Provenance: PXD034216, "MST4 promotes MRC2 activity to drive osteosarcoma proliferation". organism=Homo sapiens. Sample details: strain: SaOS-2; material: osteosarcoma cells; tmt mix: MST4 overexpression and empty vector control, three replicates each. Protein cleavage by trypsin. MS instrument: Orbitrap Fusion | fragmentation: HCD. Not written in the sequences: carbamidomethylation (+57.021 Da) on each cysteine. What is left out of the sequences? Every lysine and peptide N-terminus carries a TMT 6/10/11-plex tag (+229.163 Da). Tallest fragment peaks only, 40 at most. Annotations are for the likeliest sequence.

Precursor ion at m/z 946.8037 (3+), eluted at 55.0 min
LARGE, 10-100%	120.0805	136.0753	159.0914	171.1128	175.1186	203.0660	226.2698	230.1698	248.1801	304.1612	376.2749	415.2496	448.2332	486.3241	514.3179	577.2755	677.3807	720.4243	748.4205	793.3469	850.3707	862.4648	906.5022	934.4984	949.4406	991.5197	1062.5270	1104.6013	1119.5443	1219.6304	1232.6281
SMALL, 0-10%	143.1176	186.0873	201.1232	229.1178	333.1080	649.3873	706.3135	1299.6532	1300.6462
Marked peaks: 175.1186 y1, 448.2332 y3, 577.2755 y4, 706.3135 y5, 793.3469 y6, 850.3707 y7, 949.4406 y8, 1062.5270 y9, 1119.5443 y10, 1232.6281 y11, 415.2496 b2, 514.3179 b3, 677.3807 b4, 748.4205 b5, 934.4984 b6, 991.5197 b7, 1104.6013 b8, 1219.6304 b9, 486.3241 a3, 649.3873 a4, 720.4243 a5, 906.5022 a6, 143.1176 internal GL-CO, 171.1128 internal GL, 186.0873 internal GQ, 201.1232 internal LD-CO, 203.0660 internal DS, 229.1178 internal LD, 136.0753 imm. Y, 159.0914 imm. W, 230.1698 tag ion
First choice: GQVYAWGLDSDGQLGLVGSEECIR [0.99]
PTMs: only the fixed ones | Elemental formula: C120[13C]4H193N32[15N]O41S | Cleavages seen: 18 of 23 | Protein's organism: Homo sapiens | Neutral mass: 2837.389 Da | Order taken from the database: G1-Q2, S10-Q13, C22-I23